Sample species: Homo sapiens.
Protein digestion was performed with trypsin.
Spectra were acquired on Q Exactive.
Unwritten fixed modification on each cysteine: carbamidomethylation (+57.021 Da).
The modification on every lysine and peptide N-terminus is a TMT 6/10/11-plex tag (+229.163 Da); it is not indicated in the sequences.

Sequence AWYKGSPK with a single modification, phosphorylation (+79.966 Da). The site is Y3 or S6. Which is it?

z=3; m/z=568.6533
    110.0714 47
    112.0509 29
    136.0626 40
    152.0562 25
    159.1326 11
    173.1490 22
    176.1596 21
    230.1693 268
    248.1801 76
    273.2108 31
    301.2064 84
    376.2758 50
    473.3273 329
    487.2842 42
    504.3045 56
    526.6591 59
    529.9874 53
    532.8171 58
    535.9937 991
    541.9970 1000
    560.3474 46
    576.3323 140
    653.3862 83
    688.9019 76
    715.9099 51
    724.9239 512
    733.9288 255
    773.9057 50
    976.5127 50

The evidence from b4 2+ at 504.3045 and b5 2+ at 532.8171 fits S6 and not Y3. The modified residue is S6: AWYKGS(ph)PK.

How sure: very strong
Assignments:
tag ion	230.17
a1	273.21
b1	301.21
y1	376.28
y2	473.33
b2	487.28
b4 2+	504.30
b5 2+	532.82
prec-H3PO4 3+	535.99
y6-H3PO4 2+	560.35
y7-H3PO4 2+	653.39